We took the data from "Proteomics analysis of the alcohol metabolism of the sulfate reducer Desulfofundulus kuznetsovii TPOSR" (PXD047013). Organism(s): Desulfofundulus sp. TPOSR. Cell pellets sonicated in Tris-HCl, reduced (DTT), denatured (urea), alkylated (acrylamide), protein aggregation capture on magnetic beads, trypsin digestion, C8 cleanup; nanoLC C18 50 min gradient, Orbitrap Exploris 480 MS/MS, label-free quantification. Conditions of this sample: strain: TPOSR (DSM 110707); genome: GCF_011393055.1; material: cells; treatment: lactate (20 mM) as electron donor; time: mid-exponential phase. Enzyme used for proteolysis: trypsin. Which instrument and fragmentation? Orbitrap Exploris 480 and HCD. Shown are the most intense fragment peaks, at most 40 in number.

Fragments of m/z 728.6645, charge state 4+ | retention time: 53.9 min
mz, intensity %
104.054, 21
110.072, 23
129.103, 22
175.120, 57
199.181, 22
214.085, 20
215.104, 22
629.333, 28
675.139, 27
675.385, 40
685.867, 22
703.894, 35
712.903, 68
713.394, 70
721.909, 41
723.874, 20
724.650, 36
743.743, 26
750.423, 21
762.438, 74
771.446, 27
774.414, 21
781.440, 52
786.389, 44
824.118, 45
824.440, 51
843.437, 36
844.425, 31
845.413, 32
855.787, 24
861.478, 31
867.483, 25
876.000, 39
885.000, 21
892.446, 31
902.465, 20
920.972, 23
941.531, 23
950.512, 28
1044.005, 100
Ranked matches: {"VDVQKLDTLMNLVGELVIDRTRLDR": "90%"}
Error: +11.3 ppm | Precursor neutral mass: 2910.629 Da | Order taken from the database: V3-Q4, D7-L9, G14-D24
Identified fragments:
- imm M, 104.054
- y(1), 175.120
- b(2), 215.104
- b(11) 2+, 629.333
- y(23) 4+, 675.139
- y(23) 4+ M+1, 675.385
- b(12) 2+, 685.867
- y(24) 4+, 703.894
- y(12)-H2O 2+, 712.903
- y(12)-NH3 2+, 713.394
- y(12) 2+, 721.909
- y(19) 3+, 743.743
- y(13)-H2O 2+, 762.438
- y(13) 2+, 771.446
- y(20) 3+, 781.440
- y(21) 3+, 824.118
- y(15)-H2O 2+, 876.000
- y(15) 2+, 885.000
- y(16)-H2O 2+, 941.531
- y(16) 2+, 950.512